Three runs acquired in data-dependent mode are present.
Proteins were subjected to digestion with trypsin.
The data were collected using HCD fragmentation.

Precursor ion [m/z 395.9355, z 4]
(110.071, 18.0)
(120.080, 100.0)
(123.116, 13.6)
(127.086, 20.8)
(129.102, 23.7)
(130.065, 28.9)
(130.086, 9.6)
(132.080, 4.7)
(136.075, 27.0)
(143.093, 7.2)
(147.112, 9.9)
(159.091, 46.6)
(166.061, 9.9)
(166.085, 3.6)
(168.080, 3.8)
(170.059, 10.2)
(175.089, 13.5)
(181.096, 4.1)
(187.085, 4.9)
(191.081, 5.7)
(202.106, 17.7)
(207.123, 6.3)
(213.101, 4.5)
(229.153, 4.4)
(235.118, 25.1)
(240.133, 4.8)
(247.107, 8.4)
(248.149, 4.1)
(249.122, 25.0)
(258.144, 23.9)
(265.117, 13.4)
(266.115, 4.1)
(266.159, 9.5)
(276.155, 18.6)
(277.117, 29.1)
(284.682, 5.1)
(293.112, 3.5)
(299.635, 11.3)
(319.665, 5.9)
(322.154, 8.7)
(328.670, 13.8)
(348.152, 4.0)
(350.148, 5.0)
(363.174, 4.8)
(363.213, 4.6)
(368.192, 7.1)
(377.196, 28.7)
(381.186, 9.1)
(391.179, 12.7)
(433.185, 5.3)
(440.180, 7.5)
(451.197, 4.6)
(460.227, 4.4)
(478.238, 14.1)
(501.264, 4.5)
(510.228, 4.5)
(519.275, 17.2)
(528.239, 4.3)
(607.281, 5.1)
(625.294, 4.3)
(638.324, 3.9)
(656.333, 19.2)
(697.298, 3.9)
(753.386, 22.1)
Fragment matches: [(147.112, "y1 +K"), (276.155, "y2 +E"), (391.179, "y3 +D"), (519.275, "y4 +K"), (656.333, "y5 +H"), (328.670, "y5++"), (753.386, "y6 +P"), (377.196, "y6++"), (478.238, "y8++ +AM"), (381.186, "y9+++ +W"), (277.117, "b2 +FE"), (440.180, "b3 +Y"), (697.298, "b5 +WA"), (129.102, "y1-H2O"), (130.086, "y1-NH3"), (258.144, "y2-H2O"), (501.264, "y4-H2O"), (638.324, "y5-H2O"), (319.665, "y5-H2O++"), (368.192, "y6-H2O++"), (249.122, "a2"), (207.123, "int PH-CO"), (235.118, "int PH"), (265.117, "int EY-CO"), (266.159, "int HK"), (293.112, "int EY"), (322.154, "int YW-CO"), (350.148, "int YW"), (363.213, "int PHK"), (510.228, "int HKDE"), (607.281, "int PHKDE"), (110.071, "imm(H)"), (120.080, "imm(F)"), (136.075, "imm(Y)"), (159.091, "imm(W)")]
Ranking:
1) FEYWAMPHKDEK (confidence 0.99)
Molecular formula: C74H101N17O20S
Calculated monoisotopic mass: 1579.7129 Da
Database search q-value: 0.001
Precursor neutral mass: 1579.713 Da
Residues the ladder does not order: F1-E2